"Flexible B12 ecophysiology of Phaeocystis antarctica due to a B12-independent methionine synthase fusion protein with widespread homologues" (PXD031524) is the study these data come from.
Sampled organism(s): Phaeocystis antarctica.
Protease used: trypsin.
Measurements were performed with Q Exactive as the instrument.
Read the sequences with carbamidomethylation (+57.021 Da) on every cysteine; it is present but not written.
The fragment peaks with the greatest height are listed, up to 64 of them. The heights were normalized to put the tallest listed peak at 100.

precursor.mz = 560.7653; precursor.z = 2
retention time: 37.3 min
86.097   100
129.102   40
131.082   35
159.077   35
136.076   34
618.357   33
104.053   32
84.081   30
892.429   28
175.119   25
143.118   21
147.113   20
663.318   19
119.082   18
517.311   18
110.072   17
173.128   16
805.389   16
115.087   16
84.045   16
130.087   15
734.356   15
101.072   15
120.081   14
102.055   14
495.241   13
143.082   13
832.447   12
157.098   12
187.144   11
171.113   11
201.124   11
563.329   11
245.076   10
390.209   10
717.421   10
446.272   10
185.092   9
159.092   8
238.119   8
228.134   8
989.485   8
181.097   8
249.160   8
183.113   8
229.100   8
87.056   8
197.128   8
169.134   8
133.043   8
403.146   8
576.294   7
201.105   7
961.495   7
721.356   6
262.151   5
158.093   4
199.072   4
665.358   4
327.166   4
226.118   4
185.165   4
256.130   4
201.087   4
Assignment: MPSAASWGTGR [very high]
Mods: none
Formula: C47H73N15O15S
Monoisotopic mass: 1119.5131 Da
Mass error: +2.6 ppm
Explained intensity: 23%
Bonds covered: 8 of 10
Organism: Phaeocystis antarctica
Measured neutral mass: 1119.516 Da
Order not fixed by the main ion series: G8-G10
What each peak is:
86.097   100 ?
129.102   40 ?
131.082   35 ?
159.077   35 ?
136.076   34 ?
618.357   33 ?
104.053   32 imm(M)
84.081   30 ?
892.429   28 y9+
175.119   25 y1+
143.118   21 ?
147.113   20 ?
663.318   19 y6+
119.082   18 ?
517.311   18 ?
110.072   17 ?
173.128   16 ?
805.389   16 y8+
115.087   16 ?
84.045   16 ?
130.087   15 ?
734.356   15 y7+
101.072   15 ?
120.081   14 ?
102.055   14 ?
495.241   13 y10++
143.082   13 ?
832.447   12 ?
157.098   12 ?
187.144   11 ?
171.113   11 ?
201.124   11 ?
563.329   11 ?
245.076   10 ?
390.209   10 y4+
717.421   10 ?
446.272   10 ?
185.092   9 ?
159.092   8 imm(W)
238.119   8 int(PSA-H2O)
228.134   8 ?
989.485   8 y10+
181.097   8 ?
249.160   8 ?
183.113   8 ?
229.100   8 b2+
87.056   8 ?
197.128   8 ?
169.134   8 ?
133.043   8 ?
403.146   8 ?
576.294   7 y5+
201.105   7 a2+
961.495   7 ?
721.356   6 ?
262.151   5 ?
158.093   4 y1-NH3+
199.072   4 ?
665.358   4 ?
327.166   4 int(PSAA)
226.118   4 ?
185.165   4 ?
256.130   4 int(PSA)
201.087   4 ?